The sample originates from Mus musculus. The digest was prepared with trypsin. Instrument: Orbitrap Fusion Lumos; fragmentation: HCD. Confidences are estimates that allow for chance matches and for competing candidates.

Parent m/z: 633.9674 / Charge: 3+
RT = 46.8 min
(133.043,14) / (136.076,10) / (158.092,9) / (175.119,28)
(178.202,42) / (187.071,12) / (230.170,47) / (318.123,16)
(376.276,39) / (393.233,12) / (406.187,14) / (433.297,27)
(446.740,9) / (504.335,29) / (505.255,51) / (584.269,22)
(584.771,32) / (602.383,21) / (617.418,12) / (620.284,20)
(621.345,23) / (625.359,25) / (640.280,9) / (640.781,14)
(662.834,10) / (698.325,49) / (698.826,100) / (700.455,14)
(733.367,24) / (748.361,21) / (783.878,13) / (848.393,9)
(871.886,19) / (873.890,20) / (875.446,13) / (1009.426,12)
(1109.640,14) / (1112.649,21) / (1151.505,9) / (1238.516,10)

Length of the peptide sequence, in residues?
It contains 13 residues.

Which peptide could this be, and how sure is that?
[TMT6plex]-YIDRDC[Carbamidomethyl]DLDVAC[Carbamidomethyl]R
Assignment confidence: confident, 99%
Other contenders: n/a

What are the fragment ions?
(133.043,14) imm(C(cam)) / (136.076,10) imm(Y) / (158.092,9) y1-NH3 / (175.119,28) y1
(178.202,42) n/a / (187.071,12) n/a / (230.170,47) cleaved tag / (318.123,16) y2-NH3
(376.276,39) n/a / (393.233,12) b1 / (406.187,14) y3 / (433.297,27) n/a
(446.740,9) b5 2+ / (504.335,29) n/a / (505.255,51) y4 / (584.269,22) b7 2+
(584.771,32) b7 2+ M+1 / (602.383,21) n/a / (617.418,12) n/a / (620.284,20) y5
(621.345,23) b3 / (625.359,25) n/a / (640.280,9) y10 2+ / (640.781,14) n/a
(662.834,10) n/a / (698.325,49) b9 2+ / (698.826,100) n/a / (700.455,14) n/a
(733.367,24) y6 / (748.361,21) n/a / (783.878,13) n/a / (848.393,9) y7
(871.886,19) n/a / (873.890,20) n/a / (875.446,13) b5-NH3 / (1009.426,12) n/a
(1109.640,14) n/a / (1112.649,21) n/a / (1151.505,9) n/a / (1238.516,10) n/a

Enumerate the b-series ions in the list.
b1, b3, b5, b7 and b9.

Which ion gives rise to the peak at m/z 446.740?
The ion b5 2+ accounts for m/z 446.740: the first 5 residues (YIDRD), charge 2+.

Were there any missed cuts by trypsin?
Total missed: 1 (after R4).

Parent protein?
Aldehyde dehydrogenase family 3 member A2 (Aldh3a2, P47740), residues 215 to 227 (shared; other genes: 2).